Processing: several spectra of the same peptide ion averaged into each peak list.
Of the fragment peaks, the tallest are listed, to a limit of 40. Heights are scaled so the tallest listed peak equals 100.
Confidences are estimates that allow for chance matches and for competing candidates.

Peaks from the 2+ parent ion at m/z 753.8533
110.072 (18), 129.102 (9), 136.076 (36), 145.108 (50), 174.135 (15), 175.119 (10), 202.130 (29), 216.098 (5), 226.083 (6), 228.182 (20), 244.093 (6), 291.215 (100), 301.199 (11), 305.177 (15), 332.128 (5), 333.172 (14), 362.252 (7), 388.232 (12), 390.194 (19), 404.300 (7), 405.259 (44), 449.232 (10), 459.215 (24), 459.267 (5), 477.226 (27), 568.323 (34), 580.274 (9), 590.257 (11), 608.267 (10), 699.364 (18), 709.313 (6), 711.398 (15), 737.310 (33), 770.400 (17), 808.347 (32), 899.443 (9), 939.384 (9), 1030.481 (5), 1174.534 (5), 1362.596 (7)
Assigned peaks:
291.22: y1 +K[+144.1021]
405.26: y2 +N
568.32: y3 +Y
699.36: y4 +M
770.40: y5 +A
899.44: y6 +E
1030.48: y7 +M
1174.53: y9 +GS
202.13: b1 +[+144.1021]-G
333.17: b2 +M
390.19: b3 +G
477.23: b4 +S
608.27: b5 +M
737.31: b6 +E
808.35: b7 +A
939.38: b8 +M
388.23: y2-NH3
459.22: b4-H2O
590.26: b5-H2O
174.14: a1
305.18: a2
449.23: a4
580.27: a5
709.31: a6
332.13: internal-MEA
136.08: Imm-Y
145.11: tag ion
Call: [+144.1021]-GMGSMEAMYNK[+144.1021]
Confidence: very high
Not ruled out: none
Elemental formula: C57[13C]6H103N15[15N]2O19S3
Matched intensity: 83%
Residues whose order the peaks leave open: none

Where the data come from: Taxon: Plasmodium falciparum. Ion dissociation was performed by HCD.